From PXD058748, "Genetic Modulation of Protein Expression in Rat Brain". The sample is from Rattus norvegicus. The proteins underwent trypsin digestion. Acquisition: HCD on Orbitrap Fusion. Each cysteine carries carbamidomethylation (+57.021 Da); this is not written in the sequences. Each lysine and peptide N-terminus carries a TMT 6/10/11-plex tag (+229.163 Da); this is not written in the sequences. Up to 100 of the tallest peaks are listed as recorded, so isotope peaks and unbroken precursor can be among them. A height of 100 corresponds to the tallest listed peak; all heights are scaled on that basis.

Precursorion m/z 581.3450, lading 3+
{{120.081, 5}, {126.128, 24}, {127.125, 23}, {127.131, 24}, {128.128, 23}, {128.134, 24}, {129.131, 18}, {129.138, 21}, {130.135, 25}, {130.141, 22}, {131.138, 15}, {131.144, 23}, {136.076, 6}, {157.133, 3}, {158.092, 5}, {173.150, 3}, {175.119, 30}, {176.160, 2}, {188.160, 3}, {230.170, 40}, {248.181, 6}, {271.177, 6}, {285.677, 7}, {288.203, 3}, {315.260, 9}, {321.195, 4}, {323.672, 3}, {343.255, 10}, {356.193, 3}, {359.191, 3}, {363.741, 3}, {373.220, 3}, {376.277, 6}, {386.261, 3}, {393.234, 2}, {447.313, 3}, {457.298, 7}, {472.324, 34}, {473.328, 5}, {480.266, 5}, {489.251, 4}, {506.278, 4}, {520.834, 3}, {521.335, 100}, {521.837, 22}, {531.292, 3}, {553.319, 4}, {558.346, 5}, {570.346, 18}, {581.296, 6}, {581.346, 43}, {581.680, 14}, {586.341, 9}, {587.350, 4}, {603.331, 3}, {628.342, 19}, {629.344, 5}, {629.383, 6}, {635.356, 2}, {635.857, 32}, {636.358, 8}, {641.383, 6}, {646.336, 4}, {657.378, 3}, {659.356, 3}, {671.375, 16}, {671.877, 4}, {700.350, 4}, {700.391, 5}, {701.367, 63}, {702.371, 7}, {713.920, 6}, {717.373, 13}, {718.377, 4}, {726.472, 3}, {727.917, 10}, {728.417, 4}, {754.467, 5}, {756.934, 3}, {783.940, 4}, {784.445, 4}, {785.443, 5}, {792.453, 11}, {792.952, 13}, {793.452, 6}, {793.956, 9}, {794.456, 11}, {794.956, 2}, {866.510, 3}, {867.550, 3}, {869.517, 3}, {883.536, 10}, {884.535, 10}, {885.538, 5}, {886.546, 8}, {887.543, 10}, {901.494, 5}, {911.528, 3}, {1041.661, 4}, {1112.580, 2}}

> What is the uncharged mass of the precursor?
Computed: 1741.013 Da. Method: (m/z − 1.00728) × 3.

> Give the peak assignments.
ion	m/z
y1 +R	175.119
y2 +L	288.203
y4 +AL	472.324
y7 +PKD	1041.661
y7++	521.335
y10++ +NED	700.391
b1 +I	343.255
b2 +N	457.298
b3 +E	586.341
b4 +D	701.367
b7++ +PKD	635.857
b8++ +A	671.375
b9++ +L	727.917
y1-NH3	158.092
y2-NH3	271.177
a1	315.260
a3	558.346
parent+++	581.346
DPK internal	570.346
PKDA internal	641.383
PKDAL internal	754.467
PKDALL internal	867.550
tag ion	230.170
reporter ion	126.128
reporter ion	127.125
reporter ion	127.131
reporter ion	128.128
reporter ion	128.134
reporter ion	129.131
reporter ion	129.138
reporter ion	130.135
reporter ion	130.141
reporter ion	131.138
reporter ion	131.144
y4 iso1	473.328
y7++ iso1	521.837
parent+++ iso1	581.680
b7++ iso1	636.358
b8++ iso1	671.877
b4 iso1	702.371
b9++ iso1	728.417

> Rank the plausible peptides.
INEDPKDALLR
ID confidence: 0.99

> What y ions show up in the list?
y1, y2, y4, y7 and y10.